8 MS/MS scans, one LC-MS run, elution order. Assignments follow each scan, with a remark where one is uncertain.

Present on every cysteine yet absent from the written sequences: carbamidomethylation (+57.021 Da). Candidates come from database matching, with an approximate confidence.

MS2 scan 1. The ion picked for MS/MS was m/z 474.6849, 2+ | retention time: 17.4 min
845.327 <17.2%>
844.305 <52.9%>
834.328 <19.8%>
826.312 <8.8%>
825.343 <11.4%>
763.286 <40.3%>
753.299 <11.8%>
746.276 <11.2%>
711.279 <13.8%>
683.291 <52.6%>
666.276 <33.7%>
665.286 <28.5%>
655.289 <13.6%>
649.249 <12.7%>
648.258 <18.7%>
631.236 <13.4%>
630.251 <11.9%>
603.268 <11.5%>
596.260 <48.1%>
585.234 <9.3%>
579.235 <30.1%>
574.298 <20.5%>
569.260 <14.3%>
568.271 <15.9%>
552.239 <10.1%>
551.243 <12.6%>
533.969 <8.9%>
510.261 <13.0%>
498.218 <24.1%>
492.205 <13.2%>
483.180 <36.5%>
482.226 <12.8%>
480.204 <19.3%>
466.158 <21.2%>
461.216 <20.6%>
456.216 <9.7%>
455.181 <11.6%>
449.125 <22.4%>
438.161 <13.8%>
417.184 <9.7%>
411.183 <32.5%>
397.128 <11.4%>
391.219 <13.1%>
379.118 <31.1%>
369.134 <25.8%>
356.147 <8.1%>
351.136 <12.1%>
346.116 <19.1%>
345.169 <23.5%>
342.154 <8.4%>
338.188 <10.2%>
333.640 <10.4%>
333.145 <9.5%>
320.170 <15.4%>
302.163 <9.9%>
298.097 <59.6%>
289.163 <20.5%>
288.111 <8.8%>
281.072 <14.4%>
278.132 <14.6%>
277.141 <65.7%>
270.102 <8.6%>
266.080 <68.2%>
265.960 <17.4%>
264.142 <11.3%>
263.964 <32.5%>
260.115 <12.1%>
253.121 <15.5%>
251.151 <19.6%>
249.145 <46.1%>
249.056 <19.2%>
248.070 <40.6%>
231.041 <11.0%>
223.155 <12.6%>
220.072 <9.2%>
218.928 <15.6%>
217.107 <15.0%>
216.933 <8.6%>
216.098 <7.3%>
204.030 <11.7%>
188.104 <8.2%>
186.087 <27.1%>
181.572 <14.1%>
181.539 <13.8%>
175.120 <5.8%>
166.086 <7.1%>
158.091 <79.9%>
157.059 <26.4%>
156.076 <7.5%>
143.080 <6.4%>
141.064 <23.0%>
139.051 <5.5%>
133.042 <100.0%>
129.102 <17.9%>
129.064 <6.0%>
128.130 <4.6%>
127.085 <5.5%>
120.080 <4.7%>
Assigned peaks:
* 266.080 = y2 +CS
* 603.268 = y5 +HLS
* 763.286 = y6 +C
* 834.328 = y7 +A
* 186.087 = b2 +NA
* 346.116 = b3 +C
* 483.180 = b4 +H
* 596.260 = b5 +L
* 683.291 = b6 +S
* 342.154 = b6^2+
* 248.070 = y2-H2O
* 585.234 = y5-H2O
* 466.158 = b4-NH3
* 579.235 = b5-NH3
* 665.286 = b6-H2O
* 666.276 = b6-NH3
* 333.145 = b6-H2O^2+
* 333.640 = b6-NH3^2+
* 826.312 = b7-NH3
* 158.091 = a2
* 455.181 = a4
* 369.134 = int. ACH
* 411.183 = int. CHL
* 133.042 = imm C(cam)
Top candidate: NACHLSCS
Posterior probability: 95%
Formula: C35H57N13O14S2
Error: -3.9 ppm
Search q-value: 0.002
Protein: Lysozyme C (LYZ, P61626)
Residues: 93-100
Species: Homo sapiens
Observed mass: 947.355 Da
Order taken from the database: C7-S8

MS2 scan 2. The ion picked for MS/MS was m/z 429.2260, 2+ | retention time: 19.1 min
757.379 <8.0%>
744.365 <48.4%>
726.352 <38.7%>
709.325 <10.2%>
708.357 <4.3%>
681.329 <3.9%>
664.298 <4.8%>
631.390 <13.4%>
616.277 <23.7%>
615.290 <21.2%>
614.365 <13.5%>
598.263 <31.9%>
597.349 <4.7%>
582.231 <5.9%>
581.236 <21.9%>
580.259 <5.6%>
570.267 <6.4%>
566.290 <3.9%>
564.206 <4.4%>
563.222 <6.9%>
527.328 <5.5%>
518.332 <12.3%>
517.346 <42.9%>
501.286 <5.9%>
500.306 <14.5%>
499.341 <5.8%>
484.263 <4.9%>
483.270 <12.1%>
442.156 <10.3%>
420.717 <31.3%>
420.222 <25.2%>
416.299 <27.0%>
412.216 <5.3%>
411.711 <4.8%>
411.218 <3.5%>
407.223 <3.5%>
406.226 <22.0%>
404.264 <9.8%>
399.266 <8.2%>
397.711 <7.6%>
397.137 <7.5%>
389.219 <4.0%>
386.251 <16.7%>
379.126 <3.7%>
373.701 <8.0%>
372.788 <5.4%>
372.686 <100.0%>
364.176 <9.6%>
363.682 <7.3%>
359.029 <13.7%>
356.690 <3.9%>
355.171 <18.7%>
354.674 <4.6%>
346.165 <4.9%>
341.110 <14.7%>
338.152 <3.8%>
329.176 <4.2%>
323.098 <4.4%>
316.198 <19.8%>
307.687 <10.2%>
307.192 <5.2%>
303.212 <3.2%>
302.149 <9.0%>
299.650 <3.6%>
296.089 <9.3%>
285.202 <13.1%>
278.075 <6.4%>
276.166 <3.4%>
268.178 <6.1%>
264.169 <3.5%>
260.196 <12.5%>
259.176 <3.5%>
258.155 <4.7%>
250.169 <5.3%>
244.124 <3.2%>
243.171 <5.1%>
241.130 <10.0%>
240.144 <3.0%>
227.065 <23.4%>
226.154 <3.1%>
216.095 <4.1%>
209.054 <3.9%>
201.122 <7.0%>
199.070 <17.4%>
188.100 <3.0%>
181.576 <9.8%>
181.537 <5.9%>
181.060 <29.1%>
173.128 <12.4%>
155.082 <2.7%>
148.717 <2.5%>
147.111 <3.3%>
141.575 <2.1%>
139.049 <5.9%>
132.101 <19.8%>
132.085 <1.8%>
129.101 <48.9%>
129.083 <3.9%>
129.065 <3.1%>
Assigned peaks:
* 132.101 = y1 +L
* 260.196 = y2 +K
* 416.299 = y3 +R
* 631.390 = y6 +AGS
* 316.198 = y6^2+
* 227.065 = b2 +[Gln->pyro-Glu]-QD
* 442.156 = b5 +AGS
* 598.263 = b6 +R
* 726.352 = b7 +K
* 363.682 = b7^2+
* 243.171 = y2-NH3
* 399.266 = y3-NH3
* 614.365 = y6-NH3
* 307.192 = y6-H2O^2+
* 307.687 = y6-NH3^2+
* 209.054 = b2-H2O
* 581.236 = b6-NH3
* 709.325 = b7-NH3
* 354.674 = b7-H2O^2+
* 355.171 = b7-NH3^2+
* 199.070 = a2
* 570.267 = a6
* 420.222 = precursor-H2O^2+
* 420.717 = precursor-NH3^2+
Top candidate: [Gln->pyro-Glu]-QDAGSRKL
Posterior probability: 30%
Observed mass: 856.437 Da

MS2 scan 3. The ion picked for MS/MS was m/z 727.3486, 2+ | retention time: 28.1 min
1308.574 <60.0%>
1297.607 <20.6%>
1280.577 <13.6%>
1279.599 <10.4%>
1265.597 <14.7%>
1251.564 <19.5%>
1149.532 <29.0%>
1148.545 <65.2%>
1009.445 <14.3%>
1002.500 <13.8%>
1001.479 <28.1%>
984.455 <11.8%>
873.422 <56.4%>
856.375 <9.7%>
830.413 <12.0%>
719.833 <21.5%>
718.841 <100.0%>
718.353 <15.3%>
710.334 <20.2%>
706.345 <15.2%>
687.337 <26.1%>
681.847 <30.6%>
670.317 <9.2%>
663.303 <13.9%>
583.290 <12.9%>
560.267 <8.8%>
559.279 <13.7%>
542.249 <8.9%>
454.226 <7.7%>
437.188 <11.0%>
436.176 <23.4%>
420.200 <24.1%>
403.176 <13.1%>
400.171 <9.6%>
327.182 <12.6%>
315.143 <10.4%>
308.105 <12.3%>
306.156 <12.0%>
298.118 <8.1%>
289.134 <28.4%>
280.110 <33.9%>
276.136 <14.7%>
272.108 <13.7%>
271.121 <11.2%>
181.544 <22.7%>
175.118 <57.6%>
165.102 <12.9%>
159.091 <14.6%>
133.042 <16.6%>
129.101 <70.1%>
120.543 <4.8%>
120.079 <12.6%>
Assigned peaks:
* 175.118 = y1 +R
* 306.156 = y2 +M
* 420.200 = y3 +N
* 583.290 = y8^2+
* 663.303 = y9^2+ +C
* 289.134 = b2 +KC
* 1148.545 = b8
* 1279.599 = b9 +M
* 403.176 = y3-NH3
* 559.279 = y4-NH3
* 687.337 = y5-NH3
* 873.422 = y6-NH3
* 1001.479 = y7-NH3
* 1308.574 = y9-NH3
* 271.121 = b2-H2O
* 272.108 = b2-NH3
* 718.353 = precursor-H2O^2+
* 718.841 = precursor-NH3^2+
* 276.136 = int. FQ
* 280.110 = int. CF-CO
* 308.105 = int. CF
* 315.143 = int. QW
* 120.079 = imm F
* 133.042 = imm C(cam)
* 159.091 = imm W
Top candidate: KCFQWQRNMR
Posterior probability: 90%
Formula: C62H96N22O15S2
Error: -2.8 ppm
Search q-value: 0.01
Protein: Lactotransferrin (LTF, P02788)
Residues: 37-46
Species: Homo sapiens
Observed mass: 1452.683 Da
Order taken from the database: F3-R7

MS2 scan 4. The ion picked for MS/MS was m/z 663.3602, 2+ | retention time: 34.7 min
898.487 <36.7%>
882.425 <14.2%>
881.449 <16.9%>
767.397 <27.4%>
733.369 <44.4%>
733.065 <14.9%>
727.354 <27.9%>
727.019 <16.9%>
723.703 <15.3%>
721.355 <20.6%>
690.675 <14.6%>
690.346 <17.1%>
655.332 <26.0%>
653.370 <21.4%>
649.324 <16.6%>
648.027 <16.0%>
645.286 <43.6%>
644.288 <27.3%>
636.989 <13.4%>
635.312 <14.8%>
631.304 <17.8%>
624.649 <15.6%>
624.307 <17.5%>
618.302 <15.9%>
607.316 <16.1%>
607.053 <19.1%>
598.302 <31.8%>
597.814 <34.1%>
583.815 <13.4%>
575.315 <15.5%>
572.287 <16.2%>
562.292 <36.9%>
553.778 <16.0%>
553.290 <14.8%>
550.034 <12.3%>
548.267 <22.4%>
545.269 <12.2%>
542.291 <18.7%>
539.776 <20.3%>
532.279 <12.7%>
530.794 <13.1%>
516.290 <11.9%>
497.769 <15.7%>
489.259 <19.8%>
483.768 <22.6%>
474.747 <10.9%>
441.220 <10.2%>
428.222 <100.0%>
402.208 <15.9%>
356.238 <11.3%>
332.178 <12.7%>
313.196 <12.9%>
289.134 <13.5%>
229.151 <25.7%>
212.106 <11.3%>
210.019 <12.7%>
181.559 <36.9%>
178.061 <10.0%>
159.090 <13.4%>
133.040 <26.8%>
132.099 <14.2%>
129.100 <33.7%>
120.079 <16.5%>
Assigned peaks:
* 132.099 = y1 +L
* 332.178 = y3 +EA
* 898.487 = y8
* 313.196 = b3 +VGR
* 428.222 = b4 +D
* 653.370 = b6 +PK
* 767.397 = b7 +N
* 881.449 = b8 +N
* 497.769 = b9^2+ +L
* 562.292 = b10^2+ +E
* 597.814 = b11^2+ +A
* 655.332 = y6-H2O
* 489.259 = b9-NH3^2+
* 553.290 = b10-H2O^2+
* 553.778 = b10-NH3^2+
* 129.100 = a2
Top candidate: VGRDPKNNLEAL
Posterior probability: 90%
Formula: C56H96N18O19
Error: -3.1 ppm
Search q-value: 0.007
Protein: Lipocalin-1 (LCN1, P31025)
Residues: 134-145
Species: Homo sapiens
Observed mass: 1324.706 Da
Order taken from the database: V1-R3, P5-K6

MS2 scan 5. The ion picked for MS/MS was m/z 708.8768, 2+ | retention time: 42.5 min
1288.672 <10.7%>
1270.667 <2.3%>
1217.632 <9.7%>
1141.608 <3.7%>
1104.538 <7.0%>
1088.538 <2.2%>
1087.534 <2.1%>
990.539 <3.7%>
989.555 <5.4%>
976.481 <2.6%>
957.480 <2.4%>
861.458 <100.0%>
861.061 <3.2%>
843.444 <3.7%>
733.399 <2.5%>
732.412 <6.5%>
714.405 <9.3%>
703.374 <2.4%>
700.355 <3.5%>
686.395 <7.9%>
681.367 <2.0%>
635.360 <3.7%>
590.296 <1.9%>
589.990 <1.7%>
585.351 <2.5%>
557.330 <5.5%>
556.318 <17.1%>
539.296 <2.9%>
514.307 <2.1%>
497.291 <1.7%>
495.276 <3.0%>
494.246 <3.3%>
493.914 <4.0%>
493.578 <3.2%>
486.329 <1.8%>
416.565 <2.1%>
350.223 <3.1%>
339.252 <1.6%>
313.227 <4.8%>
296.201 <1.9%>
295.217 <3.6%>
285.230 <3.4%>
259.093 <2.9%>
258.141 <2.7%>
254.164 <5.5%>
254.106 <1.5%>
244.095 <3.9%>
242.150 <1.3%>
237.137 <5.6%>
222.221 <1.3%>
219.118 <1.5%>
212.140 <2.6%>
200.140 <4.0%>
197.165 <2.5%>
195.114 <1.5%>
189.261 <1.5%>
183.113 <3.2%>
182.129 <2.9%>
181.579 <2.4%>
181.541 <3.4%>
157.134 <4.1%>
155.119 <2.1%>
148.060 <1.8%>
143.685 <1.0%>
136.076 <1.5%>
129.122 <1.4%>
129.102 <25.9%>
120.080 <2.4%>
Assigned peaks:
* 148.060 = y1 +E
* 861.458 = y7
* 976.481 = y8 +D
* 1104.538 = y9 +Q
* 1217.632 = y10 +I
* 1288.672 = y11 +A
* 200.140 = b2 +KA
* 313.227 = b3 +I
* 556.318 = b5 +QD
* 635.360 = b11^2+
* 259.093 = y2-H2O
* 590.296 = y5-H2O
* 843.444 = y7-H2O
* 1087.534 = y9-NH3
* 1270.667 = y11-H2O
* 182.129 = b2-H2O
* 183.113 = b2-NH3
* 295.217 = b3-H2O
* 296.201 = b3-NH3
* 539.296 = b5-NH3
* 285.230 = a3
* 219.118 = int. FA
* 244.095 = int. QD
* 254.164 = int. PR
* 714.405 = int. PRLFAE
* 120.080 = imm F
* 1088.538 = y9-NH3 isotope
Top candidate: KAIQDPRLFAEE
Posterior probability: 98%
Formula: C63H101N17O20
Error: -1.3 ppm
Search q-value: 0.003
Protein: Polymeric immunoglobulin receptor (PIGR, P01833)
Residues: 597-608
Species: Homo sapiens
Observed mass: 1415.739 Da
Order taken from the database: P6-E11

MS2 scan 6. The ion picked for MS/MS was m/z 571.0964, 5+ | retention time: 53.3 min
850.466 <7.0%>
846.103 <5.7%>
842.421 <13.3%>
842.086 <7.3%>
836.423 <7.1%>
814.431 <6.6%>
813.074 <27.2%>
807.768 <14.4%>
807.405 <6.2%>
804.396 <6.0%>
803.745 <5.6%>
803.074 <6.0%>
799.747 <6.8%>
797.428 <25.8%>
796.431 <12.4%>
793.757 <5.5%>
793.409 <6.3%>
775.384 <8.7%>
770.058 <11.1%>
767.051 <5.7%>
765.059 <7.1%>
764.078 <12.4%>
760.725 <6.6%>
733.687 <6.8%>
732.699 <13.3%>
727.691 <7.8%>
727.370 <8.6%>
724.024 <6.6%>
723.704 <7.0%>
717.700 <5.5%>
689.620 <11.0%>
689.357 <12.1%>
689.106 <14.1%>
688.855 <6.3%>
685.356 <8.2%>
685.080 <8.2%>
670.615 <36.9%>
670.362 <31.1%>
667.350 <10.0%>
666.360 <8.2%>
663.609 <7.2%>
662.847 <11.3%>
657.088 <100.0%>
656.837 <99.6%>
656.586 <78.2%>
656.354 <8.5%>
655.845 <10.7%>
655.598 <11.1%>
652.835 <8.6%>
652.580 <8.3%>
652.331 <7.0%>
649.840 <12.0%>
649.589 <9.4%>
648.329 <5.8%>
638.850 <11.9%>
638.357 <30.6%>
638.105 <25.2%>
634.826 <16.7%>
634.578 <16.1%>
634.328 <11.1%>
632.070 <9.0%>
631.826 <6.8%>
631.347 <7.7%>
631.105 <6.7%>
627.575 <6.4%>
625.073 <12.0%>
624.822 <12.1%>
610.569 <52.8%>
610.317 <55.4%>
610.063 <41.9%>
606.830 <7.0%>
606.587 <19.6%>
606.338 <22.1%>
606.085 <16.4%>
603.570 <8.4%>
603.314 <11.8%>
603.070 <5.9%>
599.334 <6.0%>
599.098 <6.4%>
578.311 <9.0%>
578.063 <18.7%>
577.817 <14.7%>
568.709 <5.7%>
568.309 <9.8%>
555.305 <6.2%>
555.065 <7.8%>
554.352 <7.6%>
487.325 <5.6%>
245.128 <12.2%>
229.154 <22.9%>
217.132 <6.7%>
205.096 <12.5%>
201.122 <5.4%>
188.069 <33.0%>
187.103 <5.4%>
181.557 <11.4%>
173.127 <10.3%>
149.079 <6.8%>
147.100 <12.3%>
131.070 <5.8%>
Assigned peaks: none
Top candidate: no confident match
Observed mass: 2850.446 Da

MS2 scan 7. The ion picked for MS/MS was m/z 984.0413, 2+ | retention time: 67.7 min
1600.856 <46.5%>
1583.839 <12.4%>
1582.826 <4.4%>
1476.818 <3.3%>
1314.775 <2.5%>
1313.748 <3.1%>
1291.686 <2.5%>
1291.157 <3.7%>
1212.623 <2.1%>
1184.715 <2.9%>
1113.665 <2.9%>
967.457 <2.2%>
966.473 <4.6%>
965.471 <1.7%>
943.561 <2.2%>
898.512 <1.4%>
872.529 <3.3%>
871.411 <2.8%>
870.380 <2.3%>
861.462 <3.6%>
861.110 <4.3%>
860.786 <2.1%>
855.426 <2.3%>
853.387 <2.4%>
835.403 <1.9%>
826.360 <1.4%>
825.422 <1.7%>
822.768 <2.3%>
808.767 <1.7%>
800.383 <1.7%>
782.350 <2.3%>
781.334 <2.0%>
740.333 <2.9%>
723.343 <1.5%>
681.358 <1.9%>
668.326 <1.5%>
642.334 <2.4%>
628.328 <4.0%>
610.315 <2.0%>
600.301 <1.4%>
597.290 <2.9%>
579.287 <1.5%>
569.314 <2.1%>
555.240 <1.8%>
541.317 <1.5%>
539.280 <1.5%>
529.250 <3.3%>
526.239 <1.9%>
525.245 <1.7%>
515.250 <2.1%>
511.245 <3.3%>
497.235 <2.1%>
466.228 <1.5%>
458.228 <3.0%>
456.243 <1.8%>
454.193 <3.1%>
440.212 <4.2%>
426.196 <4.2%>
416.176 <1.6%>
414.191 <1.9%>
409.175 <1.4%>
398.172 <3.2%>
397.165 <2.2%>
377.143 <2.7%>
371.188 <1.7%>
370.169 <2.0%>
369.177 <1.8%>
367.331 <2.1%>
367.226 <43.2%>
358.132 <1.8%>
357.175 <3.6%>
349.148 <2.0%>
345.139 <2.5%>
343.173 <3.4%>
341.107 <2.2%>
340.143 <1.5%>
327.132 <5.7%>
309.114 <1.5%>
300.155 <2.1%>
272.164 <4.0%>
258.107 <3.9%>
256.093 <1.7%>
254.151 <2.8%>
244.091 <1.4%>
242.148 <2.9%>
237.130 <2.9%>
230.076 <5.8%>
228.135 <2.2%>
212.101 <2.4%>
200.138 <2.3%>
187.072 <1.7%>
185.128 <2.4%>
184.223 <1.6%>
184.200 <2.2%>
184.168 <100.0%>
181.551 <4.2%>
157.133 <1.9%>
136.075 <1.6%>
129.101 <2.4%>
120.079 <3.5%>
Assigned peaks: none
Top candidate: unidentified
Observed mass: 1966.068 Da
Seems to contain ions of: DGGFIYEAGLAPYKLRPV, 2+, precursor 983.52. Ions: b3 230.076, b4 377.143, y7 872.529, y11 1184.715, y13 1476.818

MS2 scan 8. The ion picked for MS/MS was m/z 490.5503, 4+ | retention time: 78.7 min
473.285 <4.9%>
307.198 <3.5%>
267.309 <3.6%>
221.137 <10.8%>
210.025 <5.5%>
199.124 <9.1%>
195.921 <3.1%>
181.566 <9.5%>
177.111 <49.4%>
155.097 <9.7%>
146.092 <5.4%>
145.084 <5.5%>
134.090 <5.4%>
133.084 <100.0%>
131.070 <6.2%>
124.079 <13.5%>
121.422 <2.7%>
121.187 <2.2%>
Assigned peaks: none
Top candidate: unassigned
Observed mass: 1958.172 Da

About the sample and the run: The sample under study is from Homo sapiens. Endogenous (native) tear fluid peptides were profiled to characterise circulating O-glycopeptides and how O-glycan proximity affects proteolytic cleavage. Tear fluid from two individual donors and one pooled sample was analysed label-free without enzymatic digestion. Sample conditions: material: tear fluid; extract: endogenous peptides (10 kDa filtrate). The spectra come from peptides that were not subjected to protease digestion. Fragmentation: HCD; instrument: Orbitrap Eclipse.